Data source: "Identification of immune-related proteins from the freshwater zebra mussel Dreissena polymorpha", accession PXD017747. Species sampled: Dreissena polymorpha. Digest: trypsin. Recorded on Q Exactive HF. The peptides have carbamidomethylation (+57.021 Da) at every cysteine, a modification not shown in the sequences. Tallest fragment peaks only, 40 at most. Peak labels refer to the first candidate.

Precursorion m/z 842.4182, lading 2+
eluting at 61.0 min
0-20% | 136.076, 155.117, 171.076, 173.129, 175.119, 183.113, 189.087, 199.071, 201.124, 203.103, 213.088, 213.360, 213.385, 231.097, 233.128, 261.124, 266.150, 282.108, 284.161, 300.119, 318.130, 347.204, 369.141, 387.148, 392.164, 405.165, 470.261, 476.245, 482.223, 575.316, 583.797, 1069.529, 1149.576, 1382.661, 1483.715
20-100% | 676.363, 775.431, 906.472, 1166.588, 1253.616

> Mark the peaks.
mz,ion
175.119,y1+
347.204,y3+
476.245,y4+
575.316,y5+
676.363,y6+
775.431,y7+
906.472,y8+
1069.529,y9+
1166.588,y10+
583.797,y10++
1253.616,y11+
1382.661,y12+
1483.715,y13+
201.124,b2+
183.113,b2-H2O+
284.161,b3-H2O+
173.129,a2+
171.076,internal ST-H2O
189.087,internal ST
203.103,internal TE-CO
213.088,internal TE-H2O
231.097,internal TE
233.128,internal PY-CO
261.124,internal PY
300.119,internal STE-H2O
318.130,internal STE
392.164,internal PYM
405.165,internal STES
136.076,imm(Y)

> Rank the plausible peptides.
LSTESPYMVTVETAR, confident

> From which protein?
VWFD domain-containing protein (DPMN_105036, A0A9D4H8U5), residues 847 to 861.

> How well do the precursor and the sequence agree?
The theoretical value, m/z 842.4165, yields a relative error of +2.0 ppm.

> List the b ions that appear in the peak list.
b2.

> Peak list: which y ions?
y1, y3, y4, y5, y6, y7, y8, y9, y10, y11, y12 and y13.